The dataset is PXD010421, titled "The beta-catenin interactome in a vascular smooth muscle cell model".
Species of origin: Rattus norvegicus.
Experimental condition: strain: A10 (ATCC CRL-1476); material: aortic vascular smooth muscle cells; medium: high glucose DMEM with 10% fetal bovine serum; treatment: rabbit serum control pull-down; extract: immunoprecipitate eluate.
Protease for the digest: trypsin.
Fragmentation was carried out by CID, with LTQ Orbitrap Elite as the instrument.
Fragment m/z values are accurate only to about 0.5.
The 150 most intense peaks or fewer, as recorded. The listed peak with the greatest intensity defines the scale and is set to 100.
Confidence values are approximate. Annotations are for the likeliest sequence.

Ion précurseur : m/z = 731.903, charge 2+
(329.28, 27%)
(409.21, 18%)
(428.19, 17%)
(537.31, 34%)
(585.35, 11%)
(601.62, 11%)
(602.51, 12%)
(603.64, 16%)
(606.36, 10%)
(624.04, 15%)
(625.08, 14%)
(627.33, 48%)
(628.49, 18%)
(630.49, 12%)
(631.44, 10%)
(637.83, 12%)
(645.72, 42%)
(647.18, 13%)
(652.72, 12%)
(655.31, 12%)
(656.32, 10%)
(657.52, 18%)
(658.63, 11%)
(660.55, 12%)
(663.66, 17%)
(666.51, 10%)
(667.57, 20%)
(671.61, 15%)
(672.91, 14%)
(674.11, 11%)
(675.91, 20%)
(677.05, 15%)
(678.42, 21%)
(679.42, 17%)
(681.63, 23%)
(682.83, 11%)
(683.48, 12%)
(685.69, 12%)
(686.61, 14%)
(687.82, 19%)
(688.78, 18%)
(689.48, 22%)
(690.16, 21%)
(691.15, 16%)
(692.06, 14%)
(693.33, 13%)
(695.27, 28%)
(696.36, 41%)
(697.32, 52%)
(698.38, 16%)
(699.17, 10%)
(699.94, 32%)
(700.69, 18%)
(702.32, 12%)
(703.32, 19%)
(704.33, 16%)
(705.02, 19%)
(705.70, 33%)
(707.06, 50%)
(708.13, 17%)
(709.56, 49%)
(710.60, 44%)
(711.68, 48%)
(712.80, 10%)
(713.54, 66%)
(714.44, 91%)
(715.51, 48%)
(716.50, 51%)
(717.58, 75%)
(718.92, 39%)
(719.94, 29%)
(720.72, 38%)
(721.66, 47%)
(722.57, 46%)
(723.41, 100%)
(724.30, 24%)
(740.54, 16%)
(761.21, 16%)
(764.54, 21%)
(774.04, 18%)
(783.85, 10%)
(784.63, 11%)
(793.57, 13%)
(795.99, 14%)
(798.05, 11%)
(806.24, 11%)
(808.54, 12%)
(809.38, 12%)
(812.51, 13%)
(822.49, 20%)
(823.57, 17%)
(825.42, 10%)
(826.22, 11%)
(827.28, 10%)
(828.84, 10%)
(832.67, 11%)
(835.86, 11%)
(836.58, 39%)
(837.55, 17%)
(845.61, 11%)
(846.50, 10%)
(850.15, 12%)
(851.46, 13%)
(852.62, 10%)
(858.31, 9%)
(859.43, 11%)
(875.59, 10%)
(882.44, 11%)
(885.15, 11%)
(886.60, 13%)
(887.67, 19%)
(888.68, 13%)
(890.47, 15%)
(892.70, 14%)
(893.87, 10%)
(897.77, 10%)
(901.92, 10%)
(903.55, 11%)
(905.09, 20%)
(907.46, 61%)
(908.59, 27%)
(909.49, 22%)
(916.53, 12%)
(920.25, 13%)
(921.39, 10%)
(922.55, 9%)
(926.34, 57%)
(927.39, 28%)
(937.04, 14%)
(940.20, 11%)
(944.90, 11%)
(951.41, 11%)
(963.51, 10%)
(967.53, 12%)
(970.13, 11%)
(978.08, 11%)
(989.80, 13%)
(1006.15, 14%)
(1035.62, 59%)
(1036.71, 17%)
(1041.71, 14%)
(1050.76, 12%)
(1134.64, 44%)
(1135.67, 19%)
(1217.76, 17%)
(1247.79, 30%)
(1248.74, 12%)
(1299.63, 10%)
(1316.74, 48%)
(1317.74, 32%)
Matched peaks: b3 329.28, y3 409.21, b4 428.19, y4 537.31, b6 627.33, b6 isotope 628.49, y6 836.58, y6 isotope 837.55, y7 907.46, y7 isotope 908.59, y8 1035.62, y8 isotope 1036.71, y9 1134.64, y9 isotope 1135.67, y10 1247.79, y10 isotope 1248.74, b11-NH3 1299.63, b11 1316.74, b11 isotope 1317.74
Assignment: (cam)-SAIVQALWQYVK (70%)
Neutral mass: 1461.791 Da